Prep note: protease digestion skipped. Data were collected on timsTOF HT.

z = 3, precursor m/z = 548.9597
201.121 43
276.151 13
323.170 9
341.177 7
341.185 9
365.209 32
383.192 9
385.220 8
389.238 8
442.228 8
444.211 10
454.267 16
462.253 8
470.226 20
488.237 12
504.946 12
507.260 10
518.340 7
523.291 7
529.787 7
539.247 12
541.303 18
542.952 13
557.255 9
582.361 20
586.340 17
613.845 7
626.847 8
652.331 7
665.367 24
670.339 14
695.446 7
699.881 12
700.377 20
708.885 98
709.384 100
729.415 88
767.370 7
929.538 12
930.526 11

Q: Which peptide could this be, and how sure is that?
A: DLSGTLESIPDKLKE, probability 99%

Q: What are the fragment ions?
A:
201.121: a2
276.151: y2
341.185: int PDK
365.209: y6(2+)
389.238: y3
454.267: int IPDK
529.787: y9(2+)
542.952: precursor-18(3+)
582.361: int PDKLK
586.340: y10(2+)
665.367: y12(2+)
699.881: y13-18(2+)
700.377: y13-17(2+)
708.885: y13(2+)
709.384: y13(2+) M+1
729.415: y6
929.538: y8

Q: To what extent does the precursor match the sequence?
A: The theoretical value, m/z 548.9612, yields a relative error of -2.7 ppm.

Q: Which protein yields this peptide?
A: Apolipoprotein C-I (Apoc1, P34928), residues 29 to 43.

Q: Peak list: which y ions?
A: y2, y3, y6, y8, y9, y10, y12 and y13.